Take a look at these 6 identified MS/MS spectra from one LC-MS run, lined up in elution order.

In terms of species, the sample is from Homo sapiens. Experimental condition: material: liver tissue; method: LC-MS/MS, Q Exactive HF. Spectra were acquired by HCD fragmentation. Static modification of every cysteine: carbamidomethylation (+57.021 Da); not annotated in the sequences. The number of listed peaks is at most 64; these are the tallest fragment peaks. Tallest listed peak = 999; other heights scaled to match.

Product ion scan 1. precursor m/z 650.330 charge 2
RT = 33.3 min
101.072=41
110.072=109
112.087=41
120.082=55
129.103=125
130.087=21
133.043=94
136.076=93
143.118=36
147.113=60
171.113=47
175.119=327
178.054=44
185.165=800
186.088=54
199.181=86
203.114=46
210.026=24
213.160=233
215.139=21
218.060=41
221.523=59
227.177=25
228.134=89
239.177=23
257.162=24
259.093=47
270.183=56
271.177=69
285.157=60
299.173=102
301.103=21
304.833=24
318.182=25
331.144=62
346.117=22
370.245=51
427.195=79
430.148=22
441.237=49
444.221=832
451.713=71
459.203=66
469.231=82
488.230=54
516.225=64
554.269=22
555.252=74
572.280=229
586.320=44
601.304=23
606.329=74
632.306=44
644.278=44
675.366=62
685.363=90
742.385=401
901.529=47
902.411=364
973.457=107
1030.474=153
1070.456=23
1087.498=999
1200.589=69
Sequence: VLGGACGLQPGDR [confident]
Stretches of unproven order: P10-D12
Labelled peaks:
101.072=41 Q immonium
110.072=109 unknown
112.087=41 R-NH3 immonium
120.082=55 unknown
129.103=125 unknown
130.087=21 unknown
133.043=94 C(cam) immonium
136.076=93 unknown
143.118=36 LG-CO internal
147.113=60 unknown
171.113=47 LG internal
175.119=327 y1
178.054=44 unknown
185.165=800 a2
186.088=54 GGA internal
199.181=86 unknown
203.114=46 unknown
210.026=24 unknown
213.160=233 b2
215.139=21 unknown
218.060=41 CG internal
221.523=59 unknown
227.177=25 unknown
228.134=89 LGG internal
239.177=23 unknown
257.162=24 unknown
259.093=47 unknown
270.183=56 b3
271.177=69 unknown
285.157=60 unknown
299.173=102 GLQ internal
301.103=21 unknown
304.833=24 unknown
318.182=25 unknown
331.144=62 CGL internal
346.117=22 GGAC internal
370.245=51 unknown
427.195=79 y4-NH3
430.148=22 unknown
441.237=49 unknown
444.221=832 y4
451.713=71 y8^2
459.203=66 CGLQ internal
469.231=82 unknown
488.230=54 unknown
516.225=64 unknown
554.269=22 y5-H2O
555.252=74 y5-NH3
572.280=229 y5
586.320=44 unknown
601.304=23 unknown
606.329=74 unknown
632.306=44 unknown
644.278=44 unknown
675.366=62 unknown
685.363=90 y6
742.385=401 y7
901.529=47 unknown
902.411=364 y8
973.457=107 y9
1030.474=153 y10
1070.456=23 unknown
1087.498=999 y11
1200.589=69 y12

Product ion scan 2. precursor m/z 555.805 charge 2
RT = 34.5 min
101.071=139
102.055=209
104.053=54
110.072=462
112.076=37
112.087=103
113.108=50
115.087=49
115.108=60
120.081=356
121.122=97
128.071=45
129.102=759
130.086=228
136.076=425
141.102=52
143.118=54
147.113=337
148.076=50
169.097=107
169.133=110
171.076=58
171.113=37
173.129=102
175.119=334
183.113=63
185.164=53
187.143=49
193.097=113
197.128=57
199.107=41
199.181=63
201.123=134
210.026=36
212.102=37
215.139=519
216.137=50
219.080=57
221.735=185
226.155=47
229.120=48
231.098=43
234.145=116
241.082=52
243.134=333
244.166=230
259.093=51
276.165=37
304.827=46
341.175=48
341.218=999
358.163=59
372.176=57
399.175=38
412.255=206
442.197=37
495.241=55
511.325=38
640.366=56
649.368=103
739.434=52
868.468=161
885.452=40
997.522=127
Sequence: IEEVEVAPPK [confident]
Stretches of unproven order: none
Labelled peaks:
101.071=139 unknown
102.055=209 E immonium
104.053=54 unknown
110.072=462 unknown
112.076=37 unknown
112.087=103 unknown
113.108=50 unknown
115.087=49 unknown
115.108=60 unknown
120.081=356 unknown
121.122=97 unknown
128.071=45 unknown
129.102=759 y1-H2O
130.086=228 y1-NH3
136.076=425 unknown
141.102=52 unknown
143.118=54 unknown
147.113=337 y1
148.076=50 unknown
169.097=107 unknown
169.133=110 unknown
171.076=58 unknown
171.113=37 unknown
173.129=102 unknown
175.119=334 unknown
183.113=63 unknown
185.164=53 unknown
187.143=49 unknown
193.097=113 unknown
197.128=57 unknown
199.107=41 unknown
199.181=63 unknown
201.123=134 unknown
210.026=36 unknown
212.102=37 unknown
215.139=519 a2
216.137=50 unknown
219.080=57 unknown
221.735=185 unknown
226.155=47 y2-H2O
229.120=48 unknown
231.098=43 unknown
234.145=116 unknown
241.082=52 unknown
243.134=333 b2
244.166=230 y2
259.093=51 unknown
276.165=37 unknown
304.827=46 unknown
341.175=48 unknown
341.218=999 y3
358.163=59 EEV internal
372.176=57 b3
399.175=38 unknown
412.255=206 y4
442.197=37 unknown
495.241=55 unknown
511.325=38 y5
640.366=56 y6
649.368=103 unknown
739.434=52 y7
868.468=161 unknown
885.452=40 unknown
997.522=127 y9

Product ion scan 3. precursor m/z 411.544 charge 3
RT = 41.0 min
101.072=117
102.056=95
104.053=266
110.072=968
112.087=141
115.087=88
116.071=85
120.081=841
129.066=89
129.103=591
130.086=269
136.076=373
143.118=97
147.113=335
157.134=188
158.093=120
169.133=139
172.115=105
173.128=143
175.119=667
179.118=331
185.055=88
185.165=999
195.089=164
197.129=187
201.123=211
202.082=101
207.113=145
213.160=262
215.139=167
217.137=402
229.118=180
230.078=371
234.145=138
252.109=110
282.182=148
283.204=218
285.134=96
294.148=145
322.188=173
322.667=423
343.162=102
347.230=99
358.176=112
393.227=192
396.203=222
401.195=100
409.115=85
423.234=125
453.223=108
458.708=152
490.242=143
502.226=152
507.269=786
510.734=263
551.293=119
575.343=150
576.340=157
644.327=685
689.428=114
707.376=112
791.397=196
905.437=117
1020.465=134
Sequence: VIDNFHNAFR [confident]
Stretches of unproven order: V1-I2
Labelled peaks:
101.072=117 unknown
102.056=95 unknown
104.053=266 unknown
110.072=968 H immonium
112.087=141 R-NH3 immonium
115.087=88 unknown
116.071=85 unknown
120.081=841 F immonium
129.066=89 unknown
129.103=591 unknown
130.086=269 unknown
136.076=373 unknown
143.118=97 unknown
147.113=335 unknown
157.134=188 unknown
158.093=120 y1-NH3
169.133=139 unknown
172.115=105 unknown
173.128=143 unknown
175.119=667 y1
179.118=331 unknown
185.055=88 unknown
185.165=999 a2
195.089=164 unknown
197.129=187 unknown
201.123=211 ID-CO internal
202.082=101 DN-CO internal
207.113=145 unknown
213.160=262 b2
215.139=167 unknown
217.137=402 unknown
229.118=180 ID internal
230.078=371 DN internal
234.145=138 unknown
252.109=110 HN internal
282.182=148 unknown
283.204=218 unknown
285.134=96 FH internal
294.148=145 unknown
322.188=173 y2
322.667=423 y5^2
343.162=102 IDN internal
347.230=99 unknown
358.176=112 unknown
393.227=192 y3
396.203=222 y6^2
401.195=100 unknown
409.115=85 unknown
423.234=125 unknown
453.223=108 y7^2
458.708=152 unknown
490.242=143 y4-NH3
502.226=152 y8-NH3^2
507.269=786 y4
510.734=263 y8^2
551.293=119 unknown
575.343=150 unknown
576.340=157 unknown
644.327=685 y5
689.428=114 unknown
707.376=112 unknown
791.397=196 y6
905.437=117 y7
1020.465=134 y8

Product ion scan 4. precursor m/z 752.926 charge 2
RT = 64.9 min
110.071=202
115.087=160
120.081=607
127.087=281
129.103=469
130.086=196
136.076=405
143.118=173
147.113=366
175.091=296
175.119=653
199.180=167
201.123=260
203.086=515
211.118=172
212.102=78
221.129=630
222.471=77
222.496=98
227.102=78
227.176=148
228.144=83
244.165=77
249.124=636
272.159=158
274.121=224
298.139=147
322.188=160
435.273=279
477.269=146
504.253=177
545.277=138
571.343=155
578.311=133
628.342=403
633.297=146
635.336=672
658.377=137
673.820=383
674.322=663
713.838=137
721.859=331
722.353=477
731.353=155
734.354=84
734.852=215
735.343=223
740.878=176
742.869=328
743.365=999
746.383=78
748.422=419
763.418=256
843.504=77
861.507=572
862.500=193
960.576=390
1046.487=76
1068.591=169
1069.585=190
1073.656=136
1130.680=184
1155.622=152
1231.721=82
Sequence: AMATGLVLIGTGSSVK [confident]
Stretches of unproven order: A1-M2, G12-V15
Labelled peaks:
110.071=202 unknown
115.087=160 unknown
120.081=607 unknown
127.087=281 unknown
129.103=469 y1-H2O
130.086=196 y1-NH3
136.076=405 unknown
143.118=173 unknown
147.113=366 y1
175.091=296 a2
175.119=653 unknown
199.180=167 unknown
201.123=260 unknown
203.086=515 b2
211.118=172 unknown
212.102=78 unknown
221.129=630 unknown
222.471=77 unknown
222.496=98 unknown
227.102=78 unknown
227.176=148 unknown
228.144=83 unknown
244.165=77 unknown
249.124=636 unknown
272.159=158 TGL internal
274.121=224 b3
298.139=147 unknown
322.188=160 unknown
435.273=279 unknown
477.269=146 y5
504.253=177 unknown
545.277=138 b6
571.343=155 unknown
578.311=133 y6
628.342=403 unknown
633.297=146 unknown
635.336=672 y7
658.377=137 unknown
673.820=383 unknown
674.322=663 unknown
713.838=137 unknown
721.859=331 unknown
722.353=477 unknown
731.353=155 unknown
734.354=84 unknown
734.852=215 unknown
735.343=223 unknown
740.878=176 unknown
742.869=328 unknown
743.365=999 unknown
746.383=78 unknown
748.422=419 y8
763.418=256 unknown
843.504=77 y9-H2O
861.507=572 y9
862.500=193 unknown
960.576=390 y10
1046.487=76 unknown
1068.591=169 unknown
1069.585=190 unknown
1073.656=136 y11
1130.680=184 y12
1155.622=152 unknown
1231.721=82 y13

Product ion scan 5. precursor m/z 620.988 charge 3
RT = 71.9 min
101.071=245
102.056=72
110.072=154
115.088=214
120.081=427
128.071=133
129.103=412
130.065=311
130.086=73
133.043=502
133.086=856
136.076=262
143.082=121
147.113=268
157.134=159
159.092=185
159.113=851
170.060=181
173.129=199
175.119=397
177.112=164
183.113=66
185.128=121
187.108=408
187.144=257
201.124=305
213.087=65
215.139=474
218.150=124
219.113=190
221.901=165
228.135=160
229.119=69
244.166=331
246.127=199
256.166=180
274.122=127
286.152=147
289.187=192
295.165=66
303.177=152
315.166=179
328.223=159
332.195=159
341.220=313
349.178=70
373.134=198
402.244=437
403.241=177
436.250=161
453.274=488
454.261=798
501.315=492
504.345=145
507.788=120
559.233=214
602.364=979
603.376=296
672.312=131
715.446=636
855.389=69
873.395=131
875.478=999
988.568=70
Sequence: SVQEDINSLCLTVVQR [confident]
Stretches of unproven order: S1-V2, E4-D5, N7-S8
Labelled peaks:
101.071=245 Q immonium
102.056=72 E immonium
110.072=154 unknown
115.088=214 unknown
120.081=427 unknown
128.071=133 unknown
129.103=412 unknown
130.065=311 unknown
130.086=73 unknown
133.043=502 C(cam) immonium
133.086=856 unknown
136.076=262 unknown
143.082=121 unknown
147.113=268 unknown
157.134=159 unknown
159.092=185 unknown
159.113=851 a2
170.060=181 unknown
173.129=199 unknown
175.119=397 y1
177.112=164 unknown
183.113=66 unknown
185.128=121 unknown
187.108=408 b2
187.144=257 unknown
201.124=305 unknown
213.087=65 unknown
215.139=474 unknown
218.150=124 unknown
219.113=190 unknown
221.901=165 unknown
228.135=160 unknown
229.119=69 unknown
244.166=331 unknown
246.127=199 unknown
256.166=180 unknown
274.122=127 unknown
286.152=147 y2-NH3
289.187=192 unknown
295.165=66 unknown
303.177=152 y2
315.166=179 b3
328.223=159 unknown
332.195=159 unknown
341.220=313 unknown
349.178=70 unknown
373.134=198 QED internal
402.244=437 y3
403.241=177 unknown
436.250=161 unknown
453.274=488 unknown
454.261=798 unknown
501.315=492 y4
504.345=145 unknown
507.788=120 unknown
559.233=214 b5
602.364=979 y5
603.376=296 unknown
672.312=131 b6
715.446=636 y6
855.389=69 b8-H2O
873.395=131 b8
875.478=999 y7
988.568=70 y8

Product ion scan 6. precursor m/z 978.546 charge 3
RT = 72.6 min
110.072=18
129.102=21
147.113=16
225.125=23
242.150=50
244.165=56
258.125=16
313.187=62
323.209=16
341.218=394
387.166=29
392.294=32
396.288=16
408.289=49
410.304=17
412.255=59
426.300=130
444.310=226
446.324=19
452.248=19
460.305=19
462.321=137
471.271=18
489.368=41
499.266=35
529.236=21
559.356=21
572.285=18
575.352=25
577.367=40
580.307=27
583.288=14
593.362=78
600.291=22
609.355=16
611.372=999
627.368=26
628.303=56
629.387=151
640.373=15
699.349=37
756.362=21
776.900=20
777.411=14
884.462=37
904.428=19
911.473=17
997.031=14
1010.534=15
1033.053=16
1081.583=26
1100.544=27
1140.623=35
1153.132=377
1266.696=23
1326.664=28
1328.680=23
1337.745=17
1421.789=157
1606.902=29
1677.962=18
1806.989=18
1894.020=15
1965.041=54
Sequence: VIKCKAAVAWEAGKPLSIEEIEVAPPK [probable]
Stretches of unproven order: V1-K5, A6-A9, G13-K14, P15-I21, E22-V23
Labelled peaks:
110.072=18 unknown
129.102=21 y1-H2O
147.113=16 y1
225.125=23 unknown
242.150=50 AAV internal
244.165=56 y2
258.125=16 AW internal
313.187=62 AAVA internal
323.209=16 y3-H2O
341.218=394 y3
387.166=29 AWE internal
392.294=32 unknown
396.288=16 unknown
408.289=49 unknown
410.304=17 unknown
412.255=59 y4
426.300=130 unknown
444.310=226 unknown
446.324=19 unknown
452.248=19 unknown
460.305=19 unknown
462.321=137 unknown
471.271=18 unknown
489.368=41 unknown
499.266=35 unknown
529.236=21 unknown
559.356=21 unknown
572.285=18 unknown
575.352=25 unknown
577.367=40 unknown
580.307=27 unknown
583.288=14 unknown
593.362=78 unknown
600.291=22 unknown
609.355=16 unknown
611.372=999 b5-H2O
627.368=26 unknown
628.303=56 unknown
629.387=151 b5
640.373=15 y6
699.349=37 unknown
756.362=21 unknown
776.900=20 unknown
777.411=14 unknown
884.462=37 unknown
904.428=19 unknown
911.473=17 unknown
997.031=14 y18^2
1010.534=15 unknown
1033.053=16 unknown
1081.583=26 unknown
1100.544=27 unknown
1140.623=35 unknown
1153.132=377 y22^2
1266.696=23 unknown
1326.664=28 unknown
1328.680=23 unknown
1337.745=17 unknown
1421.789=157 y13
1606.902=29 y15
1677.962=18 y16
1806.989=18 y17
1894.020=15 unknown
1965.041=54 unknown